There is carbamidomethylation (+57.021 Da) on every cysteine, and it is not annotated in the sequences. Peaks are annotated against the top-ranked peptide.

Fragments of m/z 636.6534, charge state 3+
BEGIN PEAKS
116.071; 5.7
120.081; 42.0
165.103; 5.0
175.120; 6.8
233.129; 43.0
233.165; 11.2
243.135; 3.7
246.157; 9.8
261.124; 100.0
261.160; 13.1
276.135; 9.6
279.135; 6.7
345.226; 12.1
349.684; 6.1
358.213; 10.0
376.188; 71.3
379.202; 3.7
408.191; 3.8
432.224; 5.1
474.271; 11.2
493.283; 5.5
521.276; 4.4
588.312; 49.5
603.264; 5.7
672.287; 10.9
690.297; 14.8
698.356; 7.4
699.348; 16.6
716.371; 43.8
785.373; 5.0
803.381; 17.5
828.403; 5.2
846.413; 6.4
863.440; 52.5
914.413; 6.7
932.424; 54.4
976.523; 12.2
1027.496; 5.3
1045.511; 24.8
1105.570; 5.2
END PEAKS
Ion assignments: 932.42 b8; 863.44 y7; 588.31 y5; 716.37 y6; 120.08 immonium F; 1045.51 b9; 803.38 b7; 699.35 y6-NH3; 690.30 b6; 261.16 internal IF; 976.52 y8; 345.23 y3; 233.17 internal IF-CO; 474.27 y4; 672.29 b6-H2O; 246.16 y2; 276.14 internal FQ; 698.36 y6-H2O; 175.12 y1; 914.41 b8-H2O; 846.41 y7-NH3; 349.68 y6-H2O 2+; 603.26 b5; 1027.50 b9-H2O; 1105.57 y9; 432.22 y7 2+; 785.37 b7-H2O; 243.14 internal LE
Rank 1: KEDTESLEIFQNEVAR (near certain)
Modifications: none
Elemental formula: C81H130N22O31
Monoisotopic mass: 1906.9272 Da
Error: +5.8 ppm
Bond coverage: 11 of 15
Protein match: Endoplasmic reticulum resident protein 44 (ERP44, Q9BS26)
Residues: 270-285
Organism: Homo sapiens
Observed mass: 1906.938 Da
Order not fixed by the main ion series: K1-E5

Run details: The sample was sourced from Homo sapiens. Fragmentation: HCD.